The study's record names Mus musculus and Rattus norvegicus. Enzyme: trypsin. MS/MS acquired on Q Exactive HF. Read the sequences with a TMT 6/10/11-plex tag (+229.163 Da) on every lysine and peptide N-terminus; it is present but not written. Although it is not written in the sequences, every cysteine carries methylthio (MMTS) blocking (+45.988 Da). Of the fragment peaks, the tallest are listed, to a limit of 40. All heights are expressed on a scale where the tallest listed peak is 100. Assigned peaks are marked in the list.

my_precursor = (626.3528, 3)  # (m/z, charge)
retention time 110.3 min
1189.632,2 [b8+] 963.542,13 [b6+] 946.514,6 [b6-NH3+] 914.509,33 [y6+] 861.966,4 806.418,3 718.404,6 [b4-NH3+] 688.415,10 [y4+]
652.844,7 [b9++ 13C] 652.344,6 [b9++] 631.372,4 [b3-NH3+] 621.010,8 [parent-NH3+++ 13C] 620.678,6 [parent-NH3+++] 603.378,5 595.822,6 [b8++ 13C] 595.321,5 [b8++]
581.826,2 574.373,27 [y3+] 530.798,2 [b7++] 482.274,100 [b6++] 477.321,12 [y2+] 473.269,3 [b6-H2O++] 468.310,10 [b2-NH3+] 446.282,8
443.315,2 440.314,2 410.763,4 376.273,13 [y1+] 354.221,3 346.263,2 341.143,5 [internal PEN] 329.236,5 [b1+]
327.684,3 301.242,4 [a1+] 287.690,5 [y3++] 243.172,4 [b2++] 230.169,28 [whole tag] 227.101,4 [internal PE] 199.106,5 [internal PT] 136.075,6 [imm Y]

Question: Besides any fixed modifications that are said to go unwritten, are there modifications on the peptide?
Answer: No, none.

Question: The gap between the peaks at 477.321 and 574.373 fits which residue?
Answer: gap=97.052; residue=proline (P); residue mass=97.053

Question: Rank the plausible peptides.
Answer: VRYSLDPENPTK (0.99)

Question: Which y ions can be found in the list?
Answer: y1, y2, y3, y4 and y6.

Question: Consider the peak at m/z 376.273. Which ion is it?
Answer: Peak m/z 376.273 -> y1+: the last residue (K), charge 1+.

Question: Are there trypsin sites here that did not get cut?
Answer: 1 missed: after R2.